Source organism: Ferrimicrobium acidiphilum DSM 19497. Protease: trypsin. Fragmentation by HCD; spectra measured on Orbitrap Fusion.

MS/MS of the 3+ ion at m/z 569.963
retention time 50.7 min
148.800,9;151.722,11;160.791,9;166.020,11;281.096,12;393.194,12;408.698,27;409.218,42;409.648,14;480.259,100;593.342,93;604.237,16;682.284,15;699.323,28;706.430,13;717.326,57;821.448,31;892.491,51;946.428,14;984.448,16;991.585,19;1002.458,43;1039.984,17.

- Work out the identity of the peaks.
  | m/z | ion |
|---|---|
| 409.22 | y3 +AYR |
| 480.26 | y4 +A |
| 593.34 | y5 +L |
| 706.43 | y6 +L |
| 821.45 | y7 +N[+0.9840] |
| 892.49 | y8 +A |
| 604.24 | b5 |
| 717.33 | b6 +L |
| 1002.46 | b9 +VAN[+0.9840] |
| 699.32 | b6-H2O |
| 984.45 | b9-H2O |

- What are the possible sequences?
  1. QQMDTLVAN[+0.9840]LLAAYR	99%